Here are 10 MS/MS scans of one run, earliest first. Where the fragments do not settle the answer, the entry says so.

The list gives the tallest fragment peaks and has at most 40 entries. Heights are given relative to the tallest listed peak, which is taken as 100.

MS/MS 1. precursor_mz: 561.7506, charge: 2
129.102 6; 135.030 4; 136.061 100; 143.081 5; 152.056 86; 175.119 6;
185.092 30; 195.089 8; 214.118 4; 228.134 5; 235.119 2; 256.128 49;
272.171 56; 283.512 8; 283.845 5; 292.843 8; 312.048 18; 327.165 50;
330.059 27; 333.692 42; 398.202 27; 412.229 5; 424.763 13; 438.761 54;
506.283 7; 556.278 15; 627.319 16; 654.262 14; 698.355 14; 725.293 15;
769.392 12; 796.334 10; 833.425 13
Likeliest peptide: (ac)-AAAAAAGSGT(ph)PR
Match confidence: strong
Elemental formula: C42H72N15O19P; Order not fixed by the main ion series: A1-A2, G7-T10
Marked peaks:
129.102 6 none; 135.030 4 none; 136.061 100 none; 143.081 5 internal AA; 152.056 86 none; 175.119 6 y(1);
185.092 30 b(2); 195.089 8 none; 214.118 4 internal AAA; 228.134 5 a(3); 235.119 2 none; 256.128 49 b(3);
272.171 56 y(2); 283.512 8 none; 283.845 5 none; 292.843 8 none; 312.048 18 none; 327.165 50 b(4);
330.059 27 none; 333.692 42 none; 398.202 27 b(5); 412.229 5 y(4)-H3PO4; 424.763 13 none; 438.761 54 none;
506.283 7 none; 556.278 15 y(6)-H3PO4; 627.319 16 y(7)-H3PO4; 654.262 14 y(6); 698.355 14 y(8)-H3PO4; 725.293 15 y(7);
769.392 12 y(9)-H3PO4; 796.334 10 y(8); 833.425 13 none

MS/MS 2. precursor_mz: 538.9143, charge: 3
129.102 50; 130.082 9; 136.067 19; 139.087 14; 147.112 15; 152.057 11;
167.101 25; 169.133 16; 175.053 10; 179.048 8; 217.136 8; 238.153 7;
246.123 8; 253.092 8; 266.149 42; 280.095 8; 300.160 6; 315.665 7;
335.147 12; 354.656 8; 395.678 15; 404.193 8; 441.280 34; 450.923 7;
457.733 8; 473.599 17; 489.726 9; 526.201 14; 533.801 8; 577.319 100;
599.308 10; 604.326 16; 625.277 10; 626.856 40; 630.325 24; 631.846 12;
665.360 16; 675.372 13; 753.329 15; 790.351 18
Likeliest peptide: SWHDVQVS(ph)SAYKK
Match confidence: weak
Runners-up: SWHDVQVSS(ph)AYKK (weak)
The fragments leave the site open.
Marked peaks for the leading candidate:
129.102 50 y(1)-H2O; 130.082 9 none; 136.067 19 none; 139.087 14 none; 147.112 15 y(1); 152.057 11 none;
167.101 25 none; 169.133 16 none; 175.053 10 none; 179.048 8 none; 217.136 8 none; 238.153 7 none;
246.123 8 a(2); 253.092 8 none; 266.149 42 none; 280.095 8 none; 300.160 6 none; 315.665 7 none;
335.147 12 none; 354.656 8 none; 395.678 15 none; 404.193 8 none; 441.280 34 none; 450.923 7 none;
457.733 8 none; 473.599 17 none; 489.726 9 none; 526.201 14 b(4); 533.801 8 none; 577.319 100 none;
599.308 10 none; 604.326 16 none; 625.277 10 b(5); 626.856 40 none; 630.325 24 none; 631.846 12 none;
665.360 16 y(6)-H3PO4; 675.372 13 none; 753.329 15 b(6); 790.351 18 none

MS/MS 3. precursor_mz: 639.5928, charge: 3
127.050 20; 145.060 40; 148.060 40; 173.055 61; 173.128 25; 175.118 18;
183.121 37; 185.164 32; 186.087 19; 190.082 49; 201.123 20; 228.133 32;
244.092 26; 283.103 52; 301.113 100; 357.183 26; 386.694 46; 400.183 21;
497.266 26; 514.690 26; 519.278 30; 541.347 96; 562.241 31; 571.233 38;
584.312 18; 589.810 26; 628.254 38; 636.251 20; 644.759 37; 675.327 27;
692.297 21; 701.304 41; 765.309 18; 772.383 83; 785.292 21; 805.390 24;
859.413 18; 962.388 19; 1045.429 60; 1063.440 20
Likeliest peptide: DGQVINETS(ph)QHHDDLE
Match confidence: strong
Runners-up: DGQVINET(ph)SQHHDDLE (very weak)
The fragments leave the site open.
Elemental formula: C74H114N23O35P; Order not fixed by the main ion series: D1-G2, I5-Q10, H12-L15
Marked peaks for the leading candidate:
127.050 20 none; 145.060 40 a(2); 148.060 40 y(1); 173.055 61 b(2); 173.128 25 none; 175.118 18 none;
183.121 37 none; 185.164 32 none; 186.087 19 none; 190.082 49 none; 201.123 20 none; 228.133 32 none;
244.092 26 none; 283.103 52 b(3)-H2O; 301.113 100 b(3); 357.183 26 none; 386.694 46 none; 400.183 21 b(4);
497.266 26 none; 514.690 26 none; 519.278 30 none; 541.347 96 none; 562.241 31 none; 571.233 38 none;
584.312 18 none; 589.810 26 none; 628.254 38 y(5); 636.251 20 b(11)-H2O^2; 644.759 37 none; 675.327 27 none;
692.297 21 none; 701.304 41 none; 765.309 18 y(6); 772.383 83 none; 785.292 21 none; 805.390 24 none;
859.413 18 none; 962.388 19 y(8)-H3PO4; 1045.429 60 none; 1063.440 20 y(9)-H3PO4

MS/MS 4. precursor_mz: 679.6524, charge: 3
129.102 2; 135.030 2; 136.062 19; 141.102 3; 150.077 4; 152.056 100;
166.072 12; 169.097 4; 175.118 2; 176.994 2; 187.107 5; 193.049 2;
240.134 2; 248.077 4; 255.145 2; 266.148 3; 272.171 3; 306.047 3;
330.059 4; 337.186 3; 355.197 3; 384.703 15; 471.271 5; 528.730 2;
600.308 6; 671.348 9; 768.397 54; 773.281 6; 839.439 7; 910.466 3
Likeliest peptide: GPSPSS(ph)PTPPAAAAPAEQAPR
Match confidence: weak
Runners-up: GPS(ph)PSSPTPPAAAAPAEQAPR (very weak); GPSPSSPT(ph)PPAAAAPAEQAPR (very weak); GPSPS(ph)SPTPPAAAAPAEQAPR (very weak)
The fragments leave the site open.
Marked peaks for the leading candidate:
129.102 2 none; 135.030 2 none; 136.062 19 none; 141.102 3 none; 150.077 4 none; 152.056 100 none;
166.072 12 none; 169.097 4 none; 175.118 2 y(1); 176.994 2 none; 187.107 5 none; 193.049 2 none;
240.134 2 internal PAA; 248.077 4 none; 255.145 2 y(2)-NH3; 266.148 3 internal PPA; 272.171 3 y(2); 306.047 3 none;
330.059 4 none; 337.186 3 internal PPAA; 355.197 3 none; 384.703 15 y(7)^2; 471.271 5 y(4); 528.730 2 none;
600.308 6 y(5); 671.348 9 y(6); 768.397 54 y(7); 773.281 6 b(8)-H2O; 839.439 7 y(8); 910.466 3 y(9)

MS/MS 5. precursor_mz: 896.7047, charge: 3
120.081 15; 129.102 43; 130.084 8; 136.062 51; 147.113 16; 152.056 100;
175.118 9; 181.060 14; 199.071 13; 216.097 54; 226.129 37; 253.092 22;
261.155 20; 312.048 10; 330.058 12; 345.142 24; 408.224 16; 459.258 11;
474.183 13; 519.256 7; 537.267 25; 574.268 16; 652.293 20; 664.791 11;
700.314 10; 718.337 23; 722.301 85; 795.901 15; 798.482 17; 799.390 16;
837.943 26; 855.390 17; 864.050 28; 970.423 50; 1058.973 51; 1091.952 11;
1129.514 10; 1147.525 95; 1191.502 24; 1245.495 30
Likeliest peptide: SQEEPKDTFEHDPSES(ph)IDEFNK
Match confidence: moderate
Runners-up: SQEEPKDTFEHDPS(ph)ESIDEFNK (very weak)
The fragments leave the site open.
Marked peaks for the leading candidate:
120.081 15 imm. F; 129.102 43 y(1)-H2O; 130.084 8 none; 136.062 51 none; 147.113 16 y(1); 152.056 100 none;
175.118 9 none; 181.060 14 none; 199.071 13 b(2)-NH3; 216.097 54 b(2); 226.129 37 none; 253.092 22 internal HD;
261.155 20 y(2); 312.048 10 none; 330.058 12 none; 345.142 24 b(3); 408.224 16 y(3); 459.258 11 none;
474.183 13 b(4); 519.256 7 y(4)-H2O; 537.267 25 y(4); 574.268 16 y(10)-H3PO4^2; 652.293 20 y(5); 664.791 11 b(11)^2;
700.314 10 y(12)-H3PO4^2; 718.337 23 internal PKDTFE; 722.301 85 b(12)^2; 795.901 15 none; 798.482 17 none; 799.390 16 none;
837.943 26 none; 855.390 17 none; 864.050 28 parent-H3PO4^3; 970.423 50 none; 1058.973 51 y(18)-H3PO4^2; 1091.952 11 b(19)-H3PO4^2;
1129.514 10 none; 1147.525 95 y(10)-H3PO4; 1191.502 24 b(10); 1245.495 30 y(10)

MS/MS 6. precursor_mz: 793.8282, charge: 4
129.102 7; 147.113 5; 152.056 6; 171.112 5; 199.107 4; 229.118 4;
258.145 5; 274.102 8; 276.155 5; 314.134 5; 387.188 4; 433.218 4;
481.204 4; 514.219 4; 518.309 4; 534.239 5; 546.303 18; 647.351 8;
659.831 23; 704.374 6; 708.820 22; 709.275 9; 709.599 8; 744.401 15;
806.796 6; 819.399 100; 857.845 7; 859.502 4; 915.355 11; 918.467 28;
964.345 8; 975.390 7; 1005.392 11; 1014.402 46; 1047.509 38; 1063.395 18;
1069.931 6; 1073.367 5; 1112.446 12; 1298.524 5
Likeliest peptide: REFITGDVEPTDAESEWHS(ph)ENEEEEK
Match confidence: very strong
Elemental formula: C130H191N34O57P; Order not fixed by the main ion series: R1-F3, P10-T11, D12-E14, S15-H18, S19-E22
Marked peaks:
129.102 7 y(1)-H2O; 147.113 5 y(1); 152.056 6 none; 171.112 5 internal PT-CO; 199.107 4 internal PT; 229.118 4 internal VE;
258.145 5 y(2)-H2O; 274.102 8 internal TGD; 276.155 5 y(2); 314.134 5 internal PTD; 387.188 4 y(3)-H2O; 433.218 4 b(3);
481.204 4 none; 514.219 4 none; 518.309 4 a(4); 534.239 5 y(4); 546.303 18 b(4); 647.351 8 b(5);
659.831 23 none; 704.374 6 b(6); 708.820 22 none; 709.275 9 none; 709.599 8 none; 744.401 15 none;
806.796 6 y(12)^2; 819.399 100 b(7); 857.845 7 y(14)-H3PO4^2; 859.502 4 none; 915.355 11 y(15)-H3PO4^2; 918.467 28 b(8);
964.345 8 y(15)^2; 975.390 7 y(8)-H3PO4; 1005.392 11 none; 1014.402 46 y(17)-H3PO4^2; 1047.509 38 b(9); 1063.395 18 y(17)^2;
1069.931 6 none; 1073.367 5 y(8); 1112.446 12 y(9)-H3PO4; 1298.524 5 y(10)-H3PO4

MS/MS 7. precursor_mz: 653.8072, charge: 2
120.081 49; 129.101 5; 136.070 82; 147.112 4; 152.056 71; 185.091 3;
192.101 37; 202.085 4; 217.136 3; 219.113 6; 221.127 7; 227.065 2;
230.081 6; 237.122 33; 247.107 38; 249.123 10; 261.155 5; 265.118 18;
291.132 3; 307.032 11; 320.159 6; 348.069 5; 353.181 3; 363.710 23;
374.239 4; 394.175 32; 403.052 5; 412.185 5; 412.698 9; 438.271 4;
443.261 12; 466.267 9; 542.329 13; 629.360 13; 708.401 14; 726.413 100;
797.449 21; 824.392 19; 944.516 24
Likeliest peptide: YTFAPSVS(ph)LNK
Match confidence: strong
Elemental formula: C57H88N13O20P; Order not fixed by the main ion series: Y1-T2, P5-S8
Marked peaks:
120.081 49 imm. F; 129.101 5 y(1)-H2O; 136.070 82 none; 147.112 4 y(1); 152.056 71 none; 185.091 3 internal PS;
192.101 37 none; 202.085 4 none; 217.136 3 none; 219.113 6 internal FA; 221.127 7 internal TF-CO; 227.065 2 none;
230.081 6 none; 237.122 33 a(2); 247.107 38 b(2)-H2O; 249.123 10 internal TF; 261.155 5 y(2); 265.118 18 b(2);
291.132 3 none; 307.032 11 none; 320.159 6 internal TFA; 348.069 5 none; 353.181 3 none; 363.710 23 y(7)-H3PO4^2;
374.239 4 y(3); 394.175 32 b(3)-H2O; 403.052 5 none; 412.185 5 b(3); 412.698 9 y(7)^2; 438.271 4 none;
443.261 12 y(4)-H3PO4; 466.267 9 none; 542.329 13 y(5)-H3PO4; 629.360 13 y(6)-H3PO4; 708.401 14 none; 726.413 100 y(7)-H3PO4;
797.449 21 y(8)-H3PO4; 824.392 19 y(7); 944.516 24 y(9)-H3PO4

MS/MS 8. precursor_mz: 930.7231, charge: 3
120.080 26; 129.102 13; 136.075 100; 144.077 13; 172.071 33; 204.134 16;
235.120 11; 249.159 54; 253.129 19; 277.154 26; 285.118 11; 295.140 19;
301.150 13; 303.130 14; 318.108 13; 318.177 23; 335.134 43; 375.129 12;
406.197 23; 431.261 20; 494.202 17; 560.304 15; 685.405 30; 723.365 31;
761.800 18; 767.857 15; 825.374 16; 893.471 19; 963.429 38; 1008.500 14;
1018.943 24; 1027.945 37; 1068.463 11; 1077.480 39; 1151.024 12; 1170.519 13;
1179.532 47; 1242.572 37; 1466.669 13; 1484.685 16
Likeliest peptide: NGYGFVEFEDS(ph)RDADDAVYELNGK
Match confidence: very strong
Elemental formula: C118H169N30O47P; Order not fixed by the main ion series: N1-G2, G4-D15, A17-V18, G23-K24
Marked peaks:
120.080 26 imm. F; 129.102 13 y(1)-H2O; 136.075 100 imm. Y; 144.077 13 a(2); 172.071 33 b(2); 204.134 16 y(2);
235.120 11 none; 249.159 54 none; 253.129 19 none; 277.154 26 none; 285.118 11 none; 295.140 19 none;
301.150 13 y(3)-NH3; 303.130 14 none; 318.108 13 b(3)-NH3; 318.177 23 y(3); 335.134 43 b(3); 375.129 12 b(4)-NH3;
406.197 23 internal YEL; 431.261 20 y(4); 494.202 17 none; 560.304 15 y(5); 685.405 30 none; 723.365 31 y(6);
761.800 18 none; 767.857 15 y(14)-H3PO4^2; 825.374 16 y(15)-H3PO4^2; 893.471 19 y(8); 963.429 38 y(17)-H3PO4^2; 1008.500 14 y(9);
1018.943 24 none; 1027.945 37 y(18)-H3PO4^2; 1068.463 11 none; 1077.480 39 y(19)-H3PO4^2; 1151.024 12 y(20)-H3PO4^2; 1170.519 13 none;
1179.532 47 y(21)-H3PO4^2; 1242.572 37 none; 1466.669 13 none; 1484.685 16 none

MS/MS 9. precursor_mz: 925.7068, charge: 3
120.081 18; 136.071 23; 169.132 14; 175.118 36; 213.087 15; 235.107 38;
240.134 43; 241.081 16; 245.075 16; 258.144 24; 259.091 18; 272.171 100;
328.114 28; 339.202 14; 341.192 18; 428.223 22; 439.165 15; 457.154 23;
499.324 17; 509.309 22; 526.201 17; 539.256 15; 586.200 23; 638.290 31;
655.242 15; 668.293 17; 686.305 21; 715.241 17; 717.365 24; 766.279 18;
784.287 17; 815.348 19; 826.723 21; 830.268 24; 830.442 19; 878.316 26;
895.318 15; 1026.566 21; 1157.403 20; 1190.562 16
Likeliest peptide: GSLVGLVDYPDDEEEDEEEESS(ph)PR
Match confidence: strong
Elemental formula: C111H168N27O54P; Order not fixed by the main ion series: G1-L3, V4-E15, D16-E18
Marked peaks:
120.081 18 none; 136.071 23 none; 169.132 14 none; 175.118 36 y(1); 213.087 15 internal PD; 235.107 38 none;
240.134 43 b(3)-H2O; 241.081 16 internal EE-H2O; 245.075 16 internal DE; 258.144 24 b(3); 259.091 18 internal EE; 272.171 100 y(2);
328.114 28 internal PDD; 339.202 14 b(4)-H2O; 341.192 18 y(3)-H3PO4; 428.223 22 y(4)-H3PO4; 439.165 15 y(3); 457.154 23 internal PDDE;
499.324 17 none; 509.309 22 b(6)-H2O; 526.201 17 y(4); 539.256 15 none; 586.200 23 internal PDDEE; 638.290 31 none;
655.242 15 y(5); 668.293 17 none; 686.305 21 y(6)-H3PO4; 715.241 17 internal PDDEEE; 717.365 24 none; 766.279 18 y(6)-H2O;
784.287 17 y(6); 815.348 19 y(7)-H3PO4; 826.723 21 none; 830.268 24 none; 830.442 19 none; 878.316 26 none;
895.318 15 y(7)-H2O; 1026.566 21 none; 1157.403 20 y(9); 1190.562 16 none

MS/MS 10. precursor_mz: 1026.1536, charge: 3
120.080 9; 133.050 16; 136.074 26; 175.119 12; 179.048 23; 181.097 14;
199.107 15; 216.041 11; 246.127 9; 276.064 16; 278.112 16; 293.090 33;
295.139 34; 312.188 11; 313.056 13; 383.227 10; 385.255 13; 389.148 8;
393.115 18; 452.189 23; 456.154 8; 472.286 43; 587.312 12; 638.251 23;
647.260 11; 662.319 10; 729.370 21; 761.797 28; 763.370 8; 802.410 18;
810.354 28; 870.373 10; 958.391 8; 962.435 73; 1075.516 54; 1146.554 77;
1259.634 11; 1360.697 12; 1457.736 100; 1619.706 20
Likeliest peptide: ADHQPLTEASY(ph)VNLPTIALC(cam)NTDSPLR
Match confidence: strong
Runners-up: ADHQPLTEAS(ph)YVNLPTIALC(cam)NTDSPLR (very weak)
The fragments leave the site open.
Elemental formula: C129H207N36O47PS; Order not fixed by the main ion series: A1-Q4, P5-L6, E8-Y11, V12-L14, N21-T22, P25-L26
Marked peaks for the leading candidate:
120.080 9 none; 133.050 16 none; 136.074 26 imm. Y; 175.119 12 y(1); 179.048 23 none; 181.097 14 internal PT-H2O;
199.107 15 internal PT; 216.041 11 imm. Y(ph); 246.127 9 none; 276.064 16 none; 278.112 16 none; 293.090 33 none;
295.139 34 none; 312.188 11 internal PLT; 313.056 13 none; 383.227 10 internal PTIA; 385.255 13 y(3); 389.148 8 none;
393.115 18 none; 452.189 23 b(4); 456.154 8 none; 472.286 43 y(4); 587.312 12 y(5); 638.251 23 b(11)-H2O^2;
647.260 11 b(11)^2; 662.319 10 b(6); 729.370 21 y(13)^2; 761.797 28 none; 763.370 8 b(7); 802.410 18 y(7);
810.354 28 b(14)^2; 870.373 10 none; 958.391 8 none; 962.435 73 y(8); 1075.516 54 y(9); 1146.554 77 y(10);
1259.634 11 y(11); 1360.697 12 y(12); 1457.736 100 y(13); 1619.706 20 b(14)

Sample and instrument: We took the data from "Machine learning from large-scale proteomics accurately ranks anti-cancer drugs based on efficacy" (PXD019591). Organism(s): Homo sapiens. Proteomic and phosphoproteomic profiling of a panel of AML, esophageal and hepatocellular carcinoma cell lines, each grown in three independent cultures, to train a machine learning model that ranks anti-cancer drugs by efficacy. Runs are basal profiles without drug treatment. Sample details: material: cancer cell line. Protease: trypsin. MS used: Q Exactive Plus.